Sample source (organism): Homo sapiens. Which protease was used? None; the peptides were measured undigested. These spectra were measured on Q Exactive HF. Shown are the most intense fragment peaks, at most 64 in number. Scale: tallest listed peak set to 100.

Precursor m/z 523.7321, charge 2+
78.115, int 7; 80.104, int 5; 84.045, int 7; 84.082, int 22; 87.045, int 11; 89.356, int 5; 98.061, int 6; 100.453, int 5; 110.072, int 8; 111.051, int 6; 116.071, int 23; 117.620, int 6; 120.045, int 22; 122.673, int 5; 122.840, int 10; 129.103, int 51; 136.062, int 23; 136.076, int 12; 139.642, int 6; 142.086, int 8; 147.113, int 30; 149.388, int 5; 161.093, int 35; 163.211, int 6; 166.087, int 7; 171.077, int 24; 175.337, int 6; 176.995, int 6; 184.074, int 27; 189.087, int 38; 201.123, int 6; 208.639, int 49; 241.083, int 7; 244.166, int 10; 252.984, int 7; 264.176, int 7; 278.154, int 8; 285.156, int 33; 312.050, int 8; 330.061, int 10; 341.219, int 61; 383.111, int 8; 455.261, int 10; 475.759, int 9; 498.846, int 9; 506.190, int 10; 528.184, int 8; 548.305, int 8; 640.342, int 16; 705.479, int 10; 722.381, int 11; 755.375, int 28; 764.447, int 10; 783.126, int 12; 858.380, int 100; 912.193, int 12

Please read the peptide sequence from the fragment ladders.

A precursor at m/z 523.7321 with charge 2+ means a neutral mass of 1045.450 Da.

y series, read from the C-terminus, starting from water plus a proton (19.018):
y1 147.113: +128.095 = K
y2 244.166: +97.053 = P
y3 341.219: +97.053 = P
y4 455.261: +114.042 = N
y6 640.342: +185.081 = a gap that fits A + N, or G + Q (order open)
y7 755.375: +115.033 = D
y8 858.380: +103.005 = C
Subtracting the last y ion from MH+: 188.08 = a gap that fits G + M, or S + T (order open)

Together the steps give [188.08 Da]CD[185.081 Da]NPPK, with each open stretch written as its mass.

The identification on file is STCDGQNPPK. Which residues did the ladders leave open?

- ST: calculated 188.080, observed 188.08
- GQ: calculated 185.080, observed 185.081
Its calculated mass is 1045.450 Da, and the precursor gives 1045.450.

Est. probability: 0.99
Peak assignments: Q-17 immonium at 84.045; K-17 immonium at 84.082; y1-18 at 129.103; y1 at 147.113; a2 at 161.093; b2-18 at 171.077; b2 at 189.087; y2 at 244.166; y3 at 341.219; y4 at 455.261; y6 at 640.342; y7 at 755.375; y8 at 858.380